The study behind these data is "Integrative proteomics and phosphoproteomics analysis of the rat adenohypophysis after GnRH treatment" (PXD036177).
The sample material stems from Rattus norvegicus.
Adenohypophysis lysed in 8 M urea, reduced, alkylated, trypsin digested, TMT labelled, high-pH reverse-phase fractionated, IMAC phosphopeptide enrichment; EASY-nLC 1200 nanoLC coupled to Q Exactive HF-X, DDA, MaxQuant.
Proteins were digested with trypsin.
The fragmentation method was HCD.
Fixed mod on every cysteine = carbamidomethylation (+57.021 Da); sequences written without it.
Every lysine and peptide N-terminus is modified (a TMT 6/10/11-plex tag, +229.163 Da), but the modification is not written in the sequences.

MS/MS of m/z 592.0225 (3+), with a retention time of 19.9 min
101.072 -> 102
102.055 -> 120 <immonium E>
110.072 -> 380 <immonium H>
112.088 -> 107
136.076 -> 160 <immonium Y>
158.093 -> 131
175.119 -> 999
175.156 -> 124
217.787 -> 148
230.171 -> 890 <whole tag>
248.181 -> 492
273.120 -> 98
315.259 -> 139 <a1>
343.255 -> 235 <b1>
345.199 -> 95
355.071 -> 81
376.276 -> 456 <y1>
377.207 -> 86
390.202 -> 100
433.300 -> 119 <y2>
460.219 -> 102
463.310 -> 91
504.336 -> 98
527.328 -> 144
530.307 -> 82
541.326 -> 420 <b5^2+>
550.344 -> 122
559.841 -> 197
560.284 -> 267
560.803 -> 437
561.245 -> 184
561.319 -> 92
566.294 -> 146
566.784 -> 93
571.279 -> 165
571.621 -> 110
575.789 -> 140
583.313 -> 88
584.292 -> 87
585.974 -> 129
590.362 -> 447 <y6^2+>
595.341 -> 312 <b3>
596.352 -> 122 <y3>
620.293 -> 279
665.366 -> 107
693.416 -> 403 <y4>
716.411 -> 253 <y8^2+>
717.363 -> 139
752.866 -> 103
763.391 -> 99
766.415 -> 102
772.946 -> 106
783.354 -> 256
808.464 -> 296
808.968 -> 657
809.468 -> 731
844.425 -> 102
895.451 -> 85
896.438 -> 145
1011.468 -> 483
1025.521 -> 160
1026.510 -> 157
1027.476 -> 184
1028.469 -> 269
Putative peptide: IHDKEPYGK (near certain)
Precursor error: +3.6 ppm
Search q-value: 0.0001
From protein: Paternally-expressed gene 3 protein (Peg3, A0A8I5Y6D0)
Protein's organism: Rattus norvegicus
Order taken from the database: H2-D3, K4-E5